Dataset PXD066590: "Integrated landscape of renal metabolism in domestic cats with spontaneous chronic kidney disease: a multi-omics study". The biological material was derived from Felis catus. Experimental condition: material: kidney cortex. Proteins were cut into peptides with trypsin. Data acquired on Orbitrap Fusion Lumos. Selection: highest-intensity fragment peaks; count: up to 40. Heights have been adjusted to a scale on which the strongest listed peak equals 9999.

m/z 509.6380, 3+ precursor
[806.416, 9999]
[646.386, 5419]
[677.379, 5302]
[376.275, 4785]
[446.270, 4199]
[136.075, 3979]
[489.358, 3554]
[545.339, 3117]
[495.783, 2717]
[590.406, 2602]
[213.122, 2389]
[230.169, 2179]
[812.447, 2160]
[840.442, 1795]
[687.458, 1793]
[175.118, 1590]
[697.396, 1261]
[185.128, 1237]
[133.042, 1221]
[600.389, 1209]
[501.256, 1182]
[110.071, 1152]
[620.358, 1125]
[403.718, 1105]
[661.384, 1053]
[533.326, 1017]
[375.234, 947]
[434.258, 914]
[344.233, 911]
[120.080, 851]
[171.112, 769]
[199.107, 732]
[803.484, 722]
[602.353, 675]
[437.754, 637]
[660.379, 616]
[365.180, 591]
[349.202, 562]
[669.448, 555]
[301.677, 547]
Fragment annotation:
  376.275 y1 +K[+229.1629]
  489.358 y2 +I
  590.406 y3 +T
  687.458 y4 +P
  344.233 y4(2+)
  434.258 b2 +[+229.1629]-FG
  533.326 b3 +V
  620.358 b4 +S
  677.379 b5 +G
  840.442 b6 +Y
  669.448 y4-H2O
  602.353 b4-H2O
  812.447 a6
  120.080 imm F
  136.075 imm Y
  230.169 cleaved tag
Best candidate: [+229.1629]-FGVSGYPTIK[+229.1629] - very high
PTMs: a TMT 6/10/11-plex tag on the N-terminus and a TMT 6/10/11-plex tag on K10 | Monoisotopic mass: 1525.8910 Da | Explained intensity: 43% | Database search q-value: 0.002 | Taxon: Felis catus | Precursor neutral mass: 1525.892 Da | Residues the ladder does not order: F1-G2